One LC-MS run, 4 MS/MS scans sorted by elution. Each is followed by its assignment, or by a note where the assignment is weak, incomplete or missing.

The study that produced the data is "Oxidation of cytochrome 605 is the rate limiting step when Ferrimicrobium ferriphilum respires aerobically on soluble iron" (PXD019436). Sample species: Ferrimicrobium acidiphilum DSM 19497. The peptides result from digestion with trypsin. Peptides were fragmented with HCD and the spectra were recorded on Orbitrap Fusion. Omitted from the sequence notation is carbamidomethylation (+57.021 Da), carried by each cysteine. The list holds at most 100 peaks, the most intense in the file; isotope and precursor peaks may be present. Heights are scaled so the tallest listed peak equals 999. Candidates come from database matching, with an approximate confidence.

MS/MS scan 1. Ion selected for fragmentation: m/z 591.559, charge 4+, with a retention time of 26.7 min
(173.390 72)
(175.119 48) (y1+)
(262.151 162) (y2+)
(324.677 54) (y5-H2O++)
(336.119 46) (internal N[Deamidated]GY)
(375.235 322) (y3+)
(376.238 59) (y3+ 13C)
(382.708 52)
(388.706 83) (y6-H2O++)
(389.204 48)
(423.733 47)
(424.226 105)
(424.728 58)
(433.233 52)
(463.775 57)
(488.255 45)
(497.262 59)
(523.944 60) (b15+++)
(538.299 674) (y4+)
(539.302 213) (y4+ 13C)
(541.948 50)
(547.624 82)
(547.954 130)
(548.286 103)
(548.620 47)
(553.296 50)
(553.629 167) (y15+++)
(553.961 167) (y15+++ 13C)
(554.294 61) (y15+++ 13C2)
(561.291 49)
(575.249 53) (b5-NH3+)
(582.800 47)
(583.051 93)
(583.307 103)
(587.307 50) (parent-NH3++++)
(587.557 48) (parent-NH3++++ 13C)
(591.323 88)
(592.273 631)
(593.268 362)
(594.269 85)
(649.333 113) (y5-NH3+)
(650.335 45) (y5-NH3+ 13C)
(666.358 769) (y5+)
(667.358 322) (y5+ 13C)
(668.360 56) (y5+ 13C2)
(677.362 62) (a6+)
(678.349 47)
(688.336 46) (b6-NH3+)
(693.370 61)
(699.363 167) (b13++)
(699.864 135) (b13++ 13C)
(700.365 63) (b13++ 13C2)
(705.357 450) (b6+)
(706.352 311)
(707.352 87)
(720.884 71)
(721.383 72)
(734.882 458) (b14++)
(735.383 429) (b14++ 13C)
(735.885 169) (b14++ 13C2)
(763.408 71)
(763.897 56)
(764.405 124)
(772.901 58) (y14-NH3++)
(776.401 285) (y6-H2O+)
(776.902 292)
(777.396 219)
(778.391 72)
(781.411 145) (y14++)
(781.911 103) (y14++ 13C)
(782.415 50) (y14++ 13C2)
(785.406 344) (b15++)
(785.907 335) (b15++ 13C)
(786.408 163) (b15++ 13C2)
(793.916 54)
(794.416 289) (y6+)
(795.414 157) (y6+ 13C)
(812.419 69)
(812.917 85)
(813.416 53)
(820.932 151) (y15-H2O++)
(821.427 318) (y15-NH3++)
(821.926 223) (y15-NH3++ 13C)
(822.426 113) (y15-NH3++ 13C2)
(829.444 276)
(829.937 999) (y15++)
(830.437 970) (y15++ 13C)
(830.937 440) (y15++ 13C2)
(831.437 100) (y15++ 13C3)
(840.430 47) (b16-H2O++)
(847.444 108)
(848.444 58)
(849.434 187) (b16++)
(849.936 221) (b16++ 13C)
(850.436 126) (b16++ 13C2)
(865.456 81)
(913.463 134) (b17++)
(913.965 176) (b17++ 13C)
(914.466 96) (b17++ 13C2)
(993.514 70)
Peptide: KQN[Deamidated]GYIPGVRPGQ[Deamidated]ATQQYLSR
Chance of being right: 0.80
Also possible: KQ[Deamidated]NGYIPGVRPGQ[Deamidated]ATQQYLSR, probability 0.20
The doubt is over which residue is modified.
From protein: Protein translocase subunit SecY (secY, A0A0D8FYR4)

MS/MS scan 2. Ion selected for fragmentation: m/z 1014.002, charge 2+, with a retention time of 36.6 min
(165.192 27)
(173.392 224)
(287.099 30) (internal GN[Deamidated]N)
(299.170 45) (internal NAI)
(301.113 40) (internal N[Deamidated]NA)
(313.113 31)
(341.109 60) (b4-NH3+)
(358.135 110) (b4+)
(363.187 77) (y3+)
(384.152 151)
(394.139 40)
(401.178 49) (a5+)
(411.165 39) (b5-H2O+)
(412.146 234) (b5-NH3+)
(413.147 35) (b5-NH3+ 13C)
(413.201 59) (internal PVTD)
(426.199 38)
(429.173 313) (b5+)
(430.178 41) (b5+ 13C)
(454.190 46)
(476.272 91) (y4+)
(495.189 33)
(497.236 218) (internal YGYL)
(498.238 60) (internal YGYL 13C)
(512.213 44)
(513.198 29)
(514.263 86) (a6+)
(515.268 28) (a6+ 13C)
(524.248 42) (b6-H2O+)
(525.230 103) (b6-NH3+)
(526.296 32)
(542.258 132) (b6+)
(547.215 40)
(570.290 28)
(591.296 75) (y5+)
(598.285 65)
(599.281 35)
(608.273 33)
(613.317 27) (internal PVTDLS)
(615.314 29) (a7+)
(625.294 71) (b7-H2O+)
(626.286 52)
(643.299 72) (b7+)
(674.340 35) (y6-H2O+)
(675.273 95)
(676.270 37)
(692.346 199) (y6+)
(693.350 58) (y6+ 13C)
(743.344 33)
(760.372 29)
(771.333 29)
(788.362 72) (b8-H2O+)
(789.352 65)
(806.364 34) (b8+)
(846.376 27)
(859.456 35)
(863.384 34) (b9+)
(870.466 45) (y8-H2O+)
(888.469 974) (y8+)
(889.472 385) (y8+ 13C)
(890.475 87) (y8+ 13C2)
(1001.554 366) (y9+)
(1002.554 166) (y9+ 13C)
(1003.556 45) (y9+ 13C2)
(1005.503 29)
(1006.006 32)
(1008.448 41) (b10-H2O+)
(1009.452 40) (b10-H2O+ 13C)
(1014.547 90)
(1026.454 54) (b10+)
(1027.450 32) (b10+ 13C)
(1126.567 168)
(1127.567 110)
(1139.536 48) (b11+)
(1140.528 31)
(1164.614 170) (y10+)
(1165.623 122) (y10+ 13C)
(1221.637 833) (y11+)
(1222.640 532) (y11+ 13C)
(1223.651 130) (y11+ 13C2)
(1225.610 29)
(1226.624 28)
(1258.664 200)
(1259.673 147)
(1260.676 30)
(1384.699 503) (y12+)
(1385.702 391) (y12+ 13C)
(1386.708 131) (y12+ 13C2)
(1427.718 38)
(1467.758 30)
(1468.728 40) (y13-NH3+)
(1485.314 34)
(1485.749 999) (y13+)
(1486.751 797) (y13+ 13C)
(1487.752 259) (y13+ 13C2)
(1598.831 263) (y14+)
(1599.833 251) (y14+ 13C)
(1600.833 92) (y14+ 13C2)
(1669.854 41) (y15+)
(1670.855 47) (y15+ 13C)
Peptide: AGN[Deamidated]NAITYGYLPVTDLSQ[Deamidated]K
Chance of being right: 0.80
Also possible: AGNN[Deamidated]AITYGYLPVTDLSQ[Deamidated]K, probability 0.15
The doubt is over which residue is modified.
From protein: Periplasmic oligopeptide-binding protein (oppA, A0A0D8FXN5)

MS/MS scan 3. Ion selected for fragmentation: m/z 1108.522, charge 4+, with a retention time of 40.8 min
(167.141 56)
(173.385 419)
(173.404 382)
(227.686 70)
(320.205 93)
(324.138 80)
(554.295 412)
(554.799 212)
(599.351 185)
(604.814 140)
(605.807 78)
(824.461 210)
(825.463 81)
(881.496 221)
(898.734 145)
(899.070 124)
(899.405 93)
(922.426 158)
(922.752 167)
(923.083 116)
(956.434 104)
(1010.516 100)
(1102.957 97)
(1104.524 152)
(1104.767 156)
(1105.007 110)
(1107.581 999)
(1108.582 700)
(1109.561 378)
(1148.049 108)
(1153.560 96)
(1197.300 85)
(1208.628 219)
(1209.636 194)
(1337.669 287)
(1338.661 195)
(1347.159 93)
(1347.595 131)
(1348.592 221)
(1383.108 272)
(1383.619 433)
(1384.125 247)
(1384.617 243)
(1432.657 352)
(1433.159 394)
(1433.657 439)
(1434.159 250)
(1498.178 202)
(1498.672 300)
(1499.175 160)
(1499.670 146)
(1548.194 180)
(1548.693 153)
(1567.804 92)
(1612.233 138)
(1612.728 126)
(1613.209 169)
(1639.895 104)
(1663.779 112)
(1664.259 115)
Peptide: unknown

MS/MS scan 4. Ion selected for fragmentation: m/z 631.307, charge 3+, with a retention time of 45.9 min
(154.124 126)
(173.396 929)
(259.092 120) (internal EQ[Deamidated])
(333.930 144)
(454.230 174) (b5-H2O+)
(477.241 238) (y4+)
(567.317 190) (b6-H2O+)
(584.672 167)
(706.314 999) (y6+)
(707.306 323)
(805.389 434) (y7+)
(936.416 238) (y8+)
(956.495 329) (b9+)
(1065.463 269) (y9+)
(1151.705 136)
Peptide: EGAITLIEQ[Deamidated]MVNDSQSR
Chance of being right: 0.90
Modified residues: deamidation on Q9
From protein: Cell wall synthesis protein Wag31 (FEAC_18950, A0A0D8FTG4)